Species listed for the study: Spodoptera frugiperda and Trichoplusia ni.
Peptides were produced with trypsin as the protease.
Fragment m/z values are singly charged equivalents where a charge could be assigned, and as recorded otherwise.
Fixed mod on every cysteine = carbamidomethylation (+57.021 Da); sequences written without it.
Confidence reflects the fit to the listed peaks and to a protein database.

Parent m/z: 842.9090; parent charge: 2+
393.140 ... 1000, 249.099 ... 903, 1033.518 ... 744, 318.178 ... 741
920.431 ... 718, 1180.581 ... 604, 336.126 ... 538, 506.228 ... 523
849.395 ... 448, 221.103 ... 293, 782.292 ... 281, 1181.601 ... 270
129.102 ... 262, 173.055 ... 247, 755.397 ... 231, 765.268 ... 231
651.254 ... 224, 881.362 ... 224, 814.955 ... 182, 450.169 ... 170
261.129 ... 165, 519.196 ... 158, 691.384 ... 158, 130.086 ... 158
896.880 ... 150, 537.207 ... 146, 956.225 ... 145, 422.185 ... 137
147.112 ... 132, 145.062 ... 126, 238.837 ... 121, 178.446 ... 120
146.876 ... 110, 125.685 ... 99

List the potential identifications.
(pyro)-QHSNSNMVIM(ox)LIGNK
Reliability: 0.99

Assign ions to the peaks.
y1-H2O+ 129.10
y1-NH3+ 130.09
y1+ 147.11
a2+ 221.10
b2+ 249.10
internal IM(ox) 261.13
y3+ 318.18
b3+ 336.13
b4+ 450.17
b5-H2O+ 519.20
b5+ 537.21
b6+ 651.25
y6+ 691.38
b7-NH3+ 765.27
b7+ 782.29
b8+ 881.36